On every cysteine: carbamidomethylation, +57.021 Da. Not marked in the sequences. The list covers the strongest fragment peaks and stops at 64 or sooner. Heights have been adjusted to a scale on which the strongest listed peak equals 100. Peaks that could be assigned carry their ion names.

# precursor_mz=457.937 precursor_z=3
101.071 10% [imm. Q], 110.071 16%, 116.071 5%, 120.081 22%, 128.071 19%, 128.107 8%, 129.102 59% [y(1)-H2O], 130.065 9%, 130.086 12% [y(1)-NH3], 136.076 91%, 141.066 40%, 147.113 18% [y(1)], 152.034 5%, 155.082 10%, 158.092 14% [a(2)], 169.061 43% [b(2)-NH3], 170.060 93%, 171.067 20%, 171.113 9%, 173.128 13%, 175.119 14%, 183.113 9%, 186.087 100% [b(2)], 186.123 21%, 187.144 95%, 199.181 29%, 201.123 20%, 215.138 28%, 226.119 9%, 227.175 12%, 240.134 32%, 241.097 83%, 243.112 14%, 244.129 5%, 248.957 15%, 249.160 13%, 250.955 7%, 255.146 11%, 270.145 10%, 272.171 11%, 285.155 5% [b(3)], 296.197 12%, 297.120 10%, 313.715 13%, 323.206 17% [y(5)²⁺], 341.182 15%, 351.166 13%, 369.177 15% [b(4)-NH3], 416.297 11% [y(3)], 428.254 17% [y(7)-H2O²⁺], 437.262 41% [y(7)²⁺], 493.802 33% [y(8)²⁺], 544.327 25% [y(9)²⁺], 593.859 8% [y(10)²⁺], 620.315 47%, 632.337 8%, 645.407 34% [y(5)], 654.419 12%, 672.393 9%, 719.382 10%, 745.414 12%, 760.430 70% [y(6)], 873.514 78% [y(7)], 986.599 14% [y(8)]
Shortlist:
#1 ANVTILDTQIRK - very high
Modified residues: none
Formula: C59H106N18O19
Theoretical neutral mass: 1370.7882 Da
Explained intensity: 39%
From protein: C2 domain-containing protein (MYOF, A0ABI7XJ63)
Organism: Felis catus
Precursor neutral mass: 1370.789 Da

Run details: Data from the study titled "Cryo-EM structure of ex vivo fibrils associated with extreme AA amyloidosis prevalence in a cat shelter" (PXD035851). The sample was prepared from Felis catus. The sample: strain: domestic short hair; material: kidney; health: AA amyloidosis with renal failure; setting: animal shelter. Digestion of the proteins employed trypsin. Instrument = Q Exactive; fragmentation = HCD.